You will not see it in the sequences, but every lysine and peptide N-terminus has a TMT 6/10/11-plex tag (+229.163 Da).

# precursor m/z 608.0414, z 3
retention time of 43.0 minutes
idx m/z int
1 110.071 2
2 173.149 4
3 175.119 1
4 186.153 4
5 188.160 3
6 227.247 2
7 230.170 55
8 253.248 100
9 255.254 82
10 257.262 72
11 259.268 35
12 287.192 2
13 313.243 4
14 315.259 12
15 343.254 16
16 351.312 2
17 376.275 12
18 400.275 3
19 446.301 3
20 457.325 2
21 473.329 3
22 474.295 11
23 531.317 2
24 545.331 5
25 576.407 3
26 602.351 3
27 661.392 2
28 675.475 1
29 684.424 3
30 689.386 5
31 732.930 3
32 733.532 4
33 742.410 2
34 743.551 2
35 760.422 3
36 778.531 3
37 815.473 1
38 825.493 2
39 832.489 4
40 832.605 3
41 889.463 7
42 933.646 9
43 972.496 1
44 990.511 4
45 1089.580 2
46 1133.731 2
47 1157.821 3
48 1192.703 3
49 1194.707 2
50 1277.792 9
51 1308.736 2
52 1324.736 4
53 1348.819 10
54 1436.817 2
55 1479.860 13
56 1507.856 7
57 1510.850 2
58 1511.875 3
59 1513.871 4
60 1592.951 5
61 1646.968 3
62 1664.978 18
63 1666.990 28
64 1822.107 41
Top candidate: LMAGSAETVKK - high
Modifications: only the fixed ones; Calculated monoisotopic mass: 1821.1002 Da; Intensity explained: 35%; Bond coverage: 10 of 10; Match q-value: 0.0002; Protein match: Succinate-semialdehyde dehydrogenase (KIW84_010327, A0A9D4YJN2); Protein positions: 330-340; Taxon: Pisum sativum; Order not fixed by the main ion series: none
Fragment assignments: y1 at 376.275; y2 at 733.532; y3 at 832.605; y4 at 933.646; y6 at 1133.731; y8 at 1277.792; y9 at 1348.819; y10 at 1479.860; b1 at 343.254; b2 at 474.295; b3 at 545.331; b4 at 602.351; b5 at 689.386; b6 at 760.422; b7 at 889.463; b8 at 990.511; b9 at 1089.580; b6-H2O at 742.410; b8-H2O at 972.496; a1 at 315.259; a2 at 446.301; a5 at 661.392; precursor at 1822.107; intact tag at 230.170

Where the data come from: The sample comes from Lathyrus oleraceus subsp. oleraceus. Yellow pea seeds were treated with radio frequency processing and the protein isolate was analysed by TMT-labelled global proteomics. Runs are fractions of two TMT plexes; the mixed conditions are labelled within each run. Conditions of this sample: material: seed protein isolate. Proteins were cut into peptides with trypsin. Spectra were acquired on Q Exactive.